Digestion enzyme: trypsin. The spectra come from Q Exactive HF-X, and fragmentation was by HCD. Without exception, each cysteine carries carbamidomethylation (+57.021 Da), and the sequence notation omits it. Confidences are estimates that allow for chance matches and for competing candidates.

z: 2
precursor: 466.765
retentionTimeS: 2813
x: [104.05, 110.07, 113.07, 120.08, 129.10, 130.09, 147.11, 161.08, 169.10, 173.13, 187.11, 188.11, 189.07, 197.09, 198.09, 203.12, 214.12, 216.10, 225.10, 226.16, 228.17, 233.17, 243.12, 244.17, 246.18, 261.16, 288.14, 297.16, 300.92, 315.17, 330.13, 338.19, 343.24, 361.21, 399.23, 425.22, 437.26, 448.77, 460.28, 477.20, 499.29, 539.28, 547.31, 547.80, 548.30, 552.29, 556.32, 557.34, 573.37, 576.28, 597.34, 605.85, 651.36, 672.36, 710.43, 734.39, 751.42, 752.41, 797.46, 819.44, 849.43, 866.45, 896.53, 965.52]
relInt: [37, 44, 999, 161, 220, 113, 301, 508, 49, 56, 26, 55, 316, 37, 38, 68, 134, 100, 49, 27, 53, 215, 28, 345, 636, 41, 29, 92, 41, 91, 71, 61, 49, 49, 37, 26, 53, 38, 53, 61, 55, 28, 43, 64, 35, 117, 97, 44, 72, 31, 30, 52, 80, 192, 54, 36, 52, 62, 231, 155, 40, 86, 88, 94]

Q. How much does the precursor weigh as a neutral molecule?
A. First m/z − 1.00728, then × 2: 931.515 Da.

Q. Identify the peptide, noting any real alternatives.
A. IFDVDVPK (prob. 0.99)

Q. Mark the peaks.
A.
imm. F: 120.08
y1-H2O: 129.10
y1-NH3: 130.09
y1: 147.11
y2-H2O: 226.16
a2: 233.17
y2: 244.17
b2: 261.16
int(DVD): 330.13
y3: 343.24
int(FDVD): 477.20
y5: 557.34
y6: 672.36
y7: 819.44
Looks chimeric with: GMVNTVSHLVDVK (3+, m/z 466.92): b2 189.07, y2 246.18, b3 288.14, y3 361.21, y4 460.28, y5 573.37, y6 710.43, y7 797.46, y8 896.53